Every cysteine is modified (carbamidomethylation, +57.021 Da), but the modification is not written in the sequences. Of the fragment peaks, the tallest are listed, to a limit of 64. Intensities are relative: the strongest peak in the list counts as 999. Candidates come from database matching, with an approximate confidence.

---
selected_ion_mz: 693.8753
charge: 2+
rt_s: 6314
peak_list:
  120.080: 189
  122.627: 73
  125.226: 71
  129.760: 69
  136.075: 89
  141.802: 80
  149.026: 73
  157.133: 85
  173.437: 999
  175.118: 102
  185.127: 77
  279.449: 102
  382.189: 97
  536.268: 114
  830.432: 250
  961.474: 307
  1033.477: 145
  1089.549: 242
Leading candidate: LAIQMEENGILR
Assignment confidence: probable
Could also be: none close
Calculated mass: 1385.7337 Da
Precursor error: +1.7 ppm
Intensity explained: 30%
Source protein: Coiled-coil domain-containing protein 13 (Ccdc13, D3YV10)
Protein positions: 658-669
Protein's organism: Mus musculus
Precursor neutral mass: 1385.736 Da
Fragment matches:
  157.133 a2
  175.118 y1
  185.127 b2
  536.268 y9-H2O 2+
  830.432 y7
  961.474 y8

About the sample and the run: The sample was sourced from Mus musculus. The sample: material: testis lysate; treatment: SLX/SLXL1 antibody immunoprecipitation. Enzymatic digestion was performed using trypsin. The fragments were produced by HCD.